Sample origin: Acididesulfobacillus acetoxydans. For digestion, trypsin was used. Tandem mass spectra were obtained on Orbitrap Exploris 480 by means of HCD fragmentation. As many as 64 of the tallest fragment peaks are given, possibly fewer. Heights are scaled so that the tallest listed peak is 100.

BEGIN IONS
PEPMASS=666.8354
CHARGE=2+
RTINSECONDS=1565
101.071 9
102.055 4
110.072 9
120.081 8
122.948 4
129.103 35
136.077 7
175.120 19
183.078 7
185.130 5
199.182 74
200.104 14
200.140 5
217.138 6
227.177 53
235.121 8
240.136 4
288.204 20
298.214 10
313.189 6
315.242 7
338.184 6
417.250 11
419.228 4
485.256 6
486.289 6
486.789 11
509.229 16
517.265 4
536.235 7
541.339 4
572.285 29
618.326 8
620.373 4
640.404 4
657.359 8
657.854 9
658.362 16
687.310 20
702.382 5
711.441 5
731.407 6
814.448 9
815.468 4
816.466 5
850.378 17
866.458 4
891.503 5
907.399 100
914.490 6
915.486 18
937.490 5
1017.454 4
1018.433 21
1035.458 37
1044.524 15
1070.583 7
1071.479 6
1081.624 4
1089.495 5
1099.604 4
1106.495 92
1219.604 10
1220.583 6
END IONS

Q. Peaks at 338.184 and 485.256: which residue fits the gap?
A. Spacing 147.072 -> phenylalanine (F), residue mass 147.068.

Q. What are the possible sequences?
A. LLAQGYDSFYR
Conf.: 99%

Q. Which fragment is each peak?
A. 101.071 (Q immonium), 120.081 (F immonium), 136.077 (Y immonium), 175.120 (y1), 185.130 (internal LA), 199.182 (a2), 200.104 (internal AQ), 227.177 (b2), 298.214 (b3), 313.189 (internal LAQ), 338.184 (y2), 485.256 (y3), 509.229 (y8-H2O^2), 572.285 (y4), 687.310 (y5), 850.378 (y6), 907.399 (y7), 1017.454 (y8-H2O), 1018.433 (y8-NH3), 1035.458 (y8), 1106.495 (y9)
Probably co-isolated: KADIIVAKAEEVIAQKGQS, charge 3, m/z 666.72; its peaks: 200.140 (b2), 419.228 (y4), 541.339 (b5), 618.326 (y6), 640.404 (b6), 711.441 (b7), 731.407 (y7)